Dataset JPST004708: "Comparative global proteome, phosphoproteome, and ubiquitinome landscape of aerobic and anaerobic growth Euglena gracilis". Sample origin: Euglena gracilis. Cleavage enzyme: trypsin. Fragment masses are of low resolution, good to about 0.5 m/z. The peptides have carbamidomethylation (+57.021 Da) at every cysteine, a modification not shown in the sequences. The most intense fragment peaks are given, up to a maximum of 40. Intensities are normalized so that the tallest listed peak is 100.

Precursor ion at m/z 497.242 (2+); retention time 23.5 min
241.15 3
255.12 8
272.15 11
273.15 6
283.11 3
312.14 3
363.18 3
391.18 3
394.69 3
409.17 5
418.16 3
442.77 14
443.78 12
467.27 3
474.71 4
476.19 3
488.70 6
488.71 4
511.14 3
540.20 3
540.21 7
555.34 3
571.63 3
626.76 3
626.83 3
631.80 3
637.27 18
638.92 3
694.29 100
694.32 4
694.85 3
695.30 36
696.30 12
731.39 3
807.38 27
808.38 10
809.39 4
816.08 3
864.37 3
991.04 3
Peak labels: 540.21 y4, 637.27 y5, 694.29 y6, 807.38 y7, 272.15 a2 or y2-H2O, 808.38 y7+i
First choice: WLGPYSDR
Certainty: 98%
Modifications: none | Molecular formula: C46H64N12O13 | Calculated monoisotopic mass: 992.4716 Da | Matched intensity: 49% | Precursor neutral mass: 992.469 Da | Residues whose order the peaks leave open: Y5-R8